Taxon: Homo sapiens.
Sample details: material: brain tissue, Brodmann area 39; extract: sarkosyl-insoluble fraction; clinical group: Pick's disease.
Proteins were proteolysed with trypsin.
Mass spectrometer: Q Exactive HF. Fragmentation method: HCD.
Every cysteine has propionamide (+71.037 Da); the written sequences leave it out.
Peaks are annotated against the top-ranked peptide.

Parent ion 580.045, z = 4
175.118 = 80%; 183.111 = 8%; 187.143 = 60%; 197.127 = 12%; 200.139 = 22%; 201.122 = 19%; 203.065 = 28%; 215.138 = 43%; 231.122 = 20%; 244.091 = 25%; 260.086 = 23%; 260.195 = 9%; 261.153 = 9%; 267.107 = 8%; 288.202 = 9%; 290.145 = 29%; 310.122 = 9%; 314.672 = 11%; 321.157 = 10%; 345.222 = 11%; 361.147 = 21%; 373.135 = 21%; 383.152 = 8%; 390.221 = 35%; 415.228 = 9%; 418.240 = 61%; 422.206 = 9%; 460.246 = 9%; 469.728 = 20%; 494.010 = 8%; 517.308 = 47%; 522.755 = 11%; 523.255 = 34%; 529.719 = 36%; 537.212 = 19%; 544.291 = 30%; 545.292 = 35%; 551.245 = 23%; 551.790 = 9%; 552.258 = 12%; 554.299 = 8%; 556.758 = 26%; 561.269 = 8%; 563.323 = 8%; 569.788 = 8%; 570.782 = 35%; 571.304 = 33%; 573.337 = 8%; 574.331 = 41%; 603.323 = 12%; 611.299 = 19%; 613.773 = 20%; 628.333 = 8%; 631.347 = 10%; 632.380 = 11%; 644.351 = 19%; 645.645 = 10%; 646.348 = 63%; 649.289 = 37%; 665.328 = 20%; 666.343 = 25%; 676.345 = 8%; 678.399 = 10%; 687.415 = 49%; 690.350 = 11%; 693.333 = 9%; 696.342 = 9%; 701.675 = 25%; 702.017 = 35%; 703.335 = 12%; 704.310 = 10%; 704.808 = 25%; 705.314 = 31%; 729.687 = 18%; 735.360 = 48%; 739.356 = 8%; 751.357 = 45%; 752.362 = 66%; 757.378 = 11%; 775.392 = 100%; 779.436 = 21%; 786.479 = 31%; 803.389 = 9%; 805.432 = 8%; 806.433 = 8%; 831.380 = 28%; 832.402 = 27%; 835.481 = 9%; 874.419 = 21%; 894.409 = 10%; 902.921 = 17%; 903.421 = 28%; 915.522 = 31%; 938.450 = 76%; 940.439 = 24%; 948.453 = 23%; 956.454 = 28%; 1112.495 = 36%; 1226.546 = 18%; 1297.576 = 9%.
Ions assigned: y1 +R (175.118), y2 +D (290.145), y3 +K (418.240), y4 +V (517.308), y5 +E (646.348), y6 +E (775.392), y7 +Y (938.450), y7^2 (469.728), y8 +C (1112.495), y8^2 (556.758), y9 +N (1226.546), y9^2 (613.773), y10 +A (1297.576), y10^2 (649.289), y14^2 (902.921), y17^3 +GIK (701.675), y18^3 +T (735.360), b2 +LT (215.138), b7 (779.436), b7^2 (390.221), b11^2 (603.323), b12^2 +C (690.350), y5-H2O (628.333), y5-H2O^2 (314.672), y6-H2O (757.378), y11-H2O^2 (704.310), y11-NH3^2 (704.808), y14-NH3^2 (894.409), b2-H2O (197.127), b6-H2O (632.380), a2 (187.143), int(HE) (267.107), y11-NH3^2 iso1 (705.314), y14^2 iso1 (903.421)
Match: LTGIKHELQANCYEEVKDR 0.99
Mods: only the fixed ones
Molecular formula: C99H161N29O33S
Calculated mass: 2316.1532 Da
Cleavages seen: 14 of 18
Protein match: Cofilin-1 (CFL1, P23528)
Protein positions: 128-146
Residues whose order the peaks leave open: G3-K5, H6-E7, L8-Q9